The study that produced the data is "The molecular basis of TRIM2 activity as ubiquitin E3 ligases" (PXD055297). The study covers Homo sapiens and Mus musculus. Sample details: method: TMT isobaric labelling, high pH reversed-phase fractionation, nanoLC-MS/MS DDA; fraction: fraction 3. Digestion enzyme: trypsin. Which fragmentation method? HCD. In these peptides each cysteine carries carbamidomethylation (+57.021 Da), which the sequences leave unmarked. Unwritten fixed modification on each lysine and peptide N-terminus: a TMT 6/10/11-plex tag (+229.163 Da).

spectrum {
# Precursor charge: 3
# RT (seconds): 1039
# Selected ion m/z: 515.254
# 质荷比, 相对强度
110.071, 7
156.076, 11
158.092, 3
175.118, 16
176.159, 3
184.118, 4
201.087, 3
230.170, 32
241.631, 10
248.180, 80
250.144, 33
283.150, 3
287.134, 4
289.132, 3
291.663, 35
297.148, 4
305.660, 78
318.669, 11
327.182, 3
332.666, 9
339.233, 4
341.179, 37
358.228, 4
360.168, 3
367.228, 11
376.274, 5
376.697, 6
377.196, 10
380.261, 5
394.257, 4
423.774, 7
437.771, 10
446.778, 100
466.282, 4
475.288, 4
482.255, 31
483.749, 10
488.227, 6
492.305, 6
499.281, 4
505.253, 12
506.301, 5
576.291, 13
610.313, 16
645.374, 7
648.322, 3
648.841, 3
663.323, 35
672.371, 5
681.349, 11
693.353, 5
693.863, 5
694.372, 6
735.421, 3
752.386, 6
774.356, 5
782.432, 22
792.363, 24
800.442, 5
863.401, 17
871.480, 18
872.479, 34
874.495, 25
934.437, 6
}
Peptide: HDQAAESAQAMR
Confidence in the match: almost certain, 99%
Modifications: only the fixed ones
Matched intensity: 47%
Cleavages seen: 10 of 11
Protein's organism: Mus musculus
Fragment assignments: 110.07 -> imm H, 158.09 -> y_1-NH3, 175.12 -> y_1, 184.12 -> b_1^2, 201.09 -> internal AE, 230.17 -> whole tag, 241.63 -> b_2^2, 287.13 -> internal SAQ, 289.13 -> y_2-NH3, 297.15 -> b_3-NH3^2, 305.66 -> b_3^2, 332.67 -> b_4-NH3^2, 339.23 -> a_1, 341.18 -> b_4^2, 360.17 -> y_3-NH3, 367.23 -> b_1, 376.70 -> b_5^2, 377.20 -> y_3, 482.26 -> b_2, 488.23 -> y_4-NH3, 505.25 -> y_4, 576.29 -> y_5, 610.31 -> b_3, 663.32 -> y_6, 681.35 -> b_4, 752.39 -> b_5, 774.36 -> y_7-H2O, 792.36 -> y_7, 863.40 -> y_8, 934.44 -> y_9